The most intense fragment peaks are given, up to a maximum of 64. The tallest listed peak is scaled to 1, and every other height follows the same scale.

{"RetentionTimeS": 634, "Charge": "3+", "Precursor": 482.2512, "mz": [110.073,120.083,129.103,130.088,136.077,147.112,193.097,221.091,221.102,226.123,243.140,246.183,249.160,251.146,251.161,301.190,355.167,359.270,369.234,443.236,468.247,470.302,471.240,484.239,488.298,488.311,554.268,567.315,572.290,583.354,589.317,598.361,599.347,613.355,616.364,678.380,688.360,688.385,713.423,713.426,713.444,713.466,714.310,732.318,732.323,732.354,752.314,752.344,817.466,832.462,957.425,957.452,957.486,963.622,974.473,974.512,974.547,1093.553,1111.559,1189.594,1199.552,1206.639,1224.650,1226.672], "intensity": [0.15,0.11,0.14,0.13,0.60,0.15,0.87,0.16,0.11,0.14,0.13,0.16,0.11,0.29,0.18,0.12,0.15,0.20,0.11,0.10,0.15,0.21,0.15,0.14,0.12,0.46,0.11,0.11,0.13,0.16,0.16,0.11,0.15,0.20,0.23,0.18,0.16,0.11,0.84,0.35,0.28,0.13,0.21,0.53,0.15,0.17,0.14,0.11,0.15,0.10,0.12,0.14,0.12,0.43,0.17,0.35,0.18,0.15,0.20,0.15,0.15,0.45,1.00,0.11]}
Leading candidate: GYLHTC[+57.0215]PQELVK
Confidence: 99%
Modified residues: carbamidomethylation on C6; Elemental formula: C64H101N17O19S; Theoretical neutral mass: 1443.7180 Da; Intensity explained: 61%; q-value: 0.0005; Source protein: COX6C domain-containing protein (A0A0K0EPM2); Protein positions: 65-76; Organism: Strongyloides stercoralis; Order not fixed by the main ion series: G1-Y2
Annotated peaks: imm. H = 110.07, y1-H2O = 129.10, y1-NH3 = 130.09, imm. Y = 136.08, y1 = 147.11, a2 = 193.10, b2 = 221.09, y2 = 246.18, y3 = 359.27, internal PQEL = 468.25, y4-H2O = 470.30, b4 = 471.24, y4 = 488.31, b5-H2O = 554.27, internal PQELV = 567.32, b5 = 572.29, y5-H2O = 598.36, y5-NH3 = 599.35, y5 = 616.36, y6 = 713.42, b6-H2O = 714.31, b6 = 732.32, b8 = 957.43, y8-NH3 = 957.49, y8 = 974.51, y9-H2O = 1093.55, y9 = 1111.56, b10 = 1199.55, y10-H2O = 1206.64, y10 = 1224.65

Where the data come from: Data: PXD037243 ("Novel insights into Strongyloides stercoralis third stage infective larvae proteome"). The origin of the sample is Strongyloides stercoralis. Digestion of the proteins employed trypsin. Instrument of acquisition: TripleTOF 5600.